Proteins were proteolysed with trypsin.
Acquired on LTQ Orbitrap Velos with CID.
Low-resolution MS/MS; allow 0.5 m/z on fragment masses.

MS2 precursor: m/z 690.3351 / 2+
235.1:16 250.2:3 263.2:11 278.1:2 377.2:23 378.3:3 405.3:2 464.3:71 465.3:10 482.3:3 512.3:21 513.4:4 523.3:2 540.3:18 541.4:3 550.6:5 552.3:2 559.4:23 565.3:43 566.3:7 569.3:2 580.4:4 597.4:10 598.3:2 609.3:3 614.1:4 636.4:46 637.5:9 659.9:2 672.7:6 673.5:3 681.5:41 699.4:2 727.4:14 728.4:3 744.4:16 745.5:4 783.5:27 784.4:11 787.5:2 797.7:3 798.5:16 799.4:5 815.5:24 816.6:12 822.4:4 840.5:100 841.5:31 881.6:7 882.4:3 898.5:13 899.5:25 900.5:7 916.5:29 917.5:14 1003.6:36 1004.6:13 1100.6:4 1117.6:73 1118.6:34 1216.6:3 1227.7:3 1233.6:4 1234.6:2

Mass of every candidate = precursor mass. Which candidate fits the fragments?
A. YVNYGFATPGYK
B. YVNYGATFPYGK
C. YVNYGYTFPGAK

A = YVNYGFATPGYK. Tally of matched b and y ions: 17 for A, 13 for B and 11 for C.

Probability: 99%
Ion assignments: 235.1 -> a2, 263.2 -> b2, 377.2 -> b3, 378.3 -> b3 iso1, 464.3 -> y4, 465.3 -> y4 iso1, 512.3 -> a4, 523.3 -> b4-NH3, 540.3 -> b4, 541.4 -> b4 iso1, 559.4 -> y10++, 565.3 -> y5, 566.3 -> y5 iso1, 569.3 -> a5, 580.4 -> b5-NH3, 597.4 -> b5, 598.3 -> b5 iso1, 636.4 -> y6, 637.5 -> y6 iso1, 681.5 -> parent-H2O++, 727.4 -> b6-NH3, 728.4 -> b6-NH3 iso1, 744.4 -> b6, 745.5 -> b6 iso1, 783.5 -> y7, 784.4 -> y7 iso1, 787.5 -> a7, 798.5 -> b7-NH3, 799.4 -> b7-NH3 iso1, 815.5 -> b7, 816.6 -> b7 iso1, 822.4 -> y8-H2O, 840.5 -> y8, 841.5 -> y8 iso1, 898.5 -> b8-H2O, 899.5 -> b8-NH3, 900.5 -> b8-NH3 iso1, 916.5 -> b8, 917.5 -> b8 iso1, 1003.6 -> y9, 1004.6 -> y9 iso1, 1100.6 -> y10-NH3, 1117.6 -> y10, 1118.6 -> y10 iso1, 1233.6 -> b11, 1234.6 -> b11 iso1